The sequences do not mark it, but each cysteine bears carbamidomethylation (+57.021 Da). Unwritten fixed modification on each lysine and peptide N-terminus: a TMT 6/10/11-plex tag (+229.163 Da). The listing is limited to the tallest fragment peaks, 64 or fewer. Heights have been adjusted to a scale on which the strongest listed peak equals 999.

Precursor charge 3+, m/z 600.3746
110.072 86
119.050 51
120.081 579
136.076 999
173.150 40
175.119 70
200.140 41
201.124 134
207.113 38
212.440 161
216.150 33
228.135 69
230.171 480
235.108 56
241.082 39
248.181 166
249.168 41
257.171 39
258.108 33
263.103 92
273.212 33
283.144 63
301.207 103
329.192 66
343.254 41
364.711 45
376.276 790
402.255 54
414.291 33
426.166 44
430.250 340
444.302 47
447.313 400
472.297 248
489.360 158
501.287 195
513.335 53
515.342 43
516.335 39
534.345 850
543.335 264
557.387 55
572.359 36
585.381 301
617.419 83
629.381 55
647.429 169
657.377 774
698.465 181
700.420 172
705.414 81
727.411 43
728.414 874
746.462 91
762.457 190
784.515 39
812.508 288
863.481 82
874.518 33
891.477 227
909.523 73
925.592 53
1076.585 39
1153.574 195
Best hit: LEIINIQEQIK - 0.99
Modified residues: only the fixed ones
Matched intensity: 26%
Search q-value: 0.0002
Peak annotations: whole tag at 230.171; b1 at 343.254; y1 at 376.276; a2 at 444.302; b2 at 472.297; y2 at 489.360; a3 at 557.387; b3 at 585.381; y3 at 617.419; b4 at 698.465; y4 at 746.462; a5 at 784.515; b5 at 812.508; y5 at 874.518; b6 at 925.592
Likely also present: AEINAYFDISAK, 3+, precursor 600.67. Ions: b2 at 430.250; y2 at 447.313; y3 at 534.345; b3 at 543.335; y4 at 647.429; b4 at 657.377; b5 at 728.414; y5 at 762.457; b6 at 891.477; y6 at 909.523; b8 at 1153.574

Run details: The biological source of the sample is Synechococcus elongatus PCC 7942 = FACHB-805. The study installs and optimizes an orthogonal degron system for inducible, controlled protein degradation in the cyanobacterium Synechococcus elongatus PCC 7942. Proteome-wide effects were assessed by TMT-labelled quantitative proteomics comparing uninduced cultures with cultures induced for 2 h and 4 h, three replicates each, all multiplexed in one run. The sample: strain: PCC 7942; method: TMT labelling, nanoLC-MS/MS Q Exactive HF-X, HCD DDA; mixed conditions: uninduced, 2 h induced, 4 h induced degron system (3 replicates each). The protease here was trypsin.